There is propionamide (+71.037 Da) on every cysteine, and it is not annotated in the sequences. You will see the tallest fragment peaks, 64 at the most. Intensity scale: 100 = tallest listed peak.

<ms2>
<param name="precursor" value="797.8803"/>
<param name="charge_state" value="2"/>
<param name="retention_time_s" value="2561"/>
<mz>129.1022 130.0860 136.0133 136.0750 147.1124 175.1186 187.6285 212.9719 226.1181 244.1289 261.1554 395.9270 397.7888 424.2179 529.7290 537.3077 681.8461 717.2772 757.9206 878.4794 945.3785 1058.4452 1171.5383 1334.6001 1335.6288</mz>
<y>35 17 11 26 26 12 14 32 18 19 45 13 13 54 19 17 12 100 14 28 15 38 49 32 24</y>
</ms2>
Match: SEDRNDPMLLYNK
P(correct): 0.99
Mods: none | Chemical formula: C67H107N19O24S | Monoisotopic mass: 1593.7457 Da | Explained intensity: 74% | Backbone bonds with an ion: 6 of 12 | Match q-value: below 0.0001 | Species: Bos taurus | Precursor neutral mass: 1593.746 Da | Order taken from the database: S1-D6, P7-M8
Peaks accounted for: 129.1022 -> y1-H2O | 130.0860 -> y1-NH3 | 136.0750 -> immonium Y | 147.1124 -> y1 | 244.1289 -> y2-NH3 | 261.1554 -> y2 | 424.2179 -> y3 | 529.7290 -> b9^2 | 717.2772 -> b6 | 878.4794 -> y7 | 945.3785 -> b8 | 1058.4452 -> b9 | 1171.5383 -> b10 | 1334.6001 -> b11

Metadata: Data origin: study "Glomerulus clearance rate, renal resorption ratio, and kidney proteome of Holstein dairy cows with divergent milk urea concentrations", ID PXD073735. Sample: Bos taurus. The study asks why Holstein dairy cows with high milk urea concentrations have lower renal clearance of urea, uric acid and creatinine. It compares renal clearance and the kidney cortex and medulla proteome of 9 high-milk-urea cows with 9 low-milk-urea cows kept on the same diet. Sample conditions: strain: German Holstein; material: kidney cortex and medulla; medium: total mixed ration, 15% crude protein. Peptides were generated by digestion with trypsin. Spectrometer: Q Exactive HF.